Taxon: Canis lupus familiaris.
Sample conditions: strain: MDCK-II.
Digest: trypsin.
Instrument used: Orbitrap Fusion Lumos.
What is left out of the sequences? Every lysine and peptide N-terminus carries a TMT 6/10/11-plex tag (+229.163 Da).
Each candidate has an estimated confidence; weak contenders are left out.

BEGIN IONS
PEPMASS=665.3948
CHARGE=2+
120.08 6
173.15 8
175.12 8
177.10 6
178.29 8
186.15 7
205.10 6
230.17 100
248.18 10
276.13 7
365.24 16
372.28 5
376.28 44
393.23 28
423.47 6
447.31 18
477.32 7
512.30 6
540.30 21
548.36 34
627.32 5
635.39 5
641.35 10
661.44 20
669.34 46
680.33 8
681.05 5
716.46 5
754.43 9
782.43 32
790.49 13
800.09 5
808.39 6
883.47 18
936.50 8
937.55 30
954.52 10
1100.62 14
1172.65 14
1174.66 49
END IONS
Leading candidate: YFEITAK (confident)
Mods: only the fixed ones
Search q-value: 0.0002
Protein match: Junction mediating and regulatory protein, p53 cofactor (JMY, A0A8C0NFE7)
Location: 446-452
Neutral mass: 1328.775 Da
Order taken from the database: none
Ions assigned: 120.08 F immonium, 230.17 whole tag, 365.24 a_1, 376.28 y_1, 393.23 b_1, 447.31 y_2, 512.30 a_2, 540.30 b_2, 548.36 y_3, 641.35 a_3, 661.44 y_4, 669.34 b_3, 754.43 a_4, 782.43 b_4, 790.49 y_5, 883.47 b_5, 936.50 b_6-H2O, 937.55 y_6, 954.52 b_6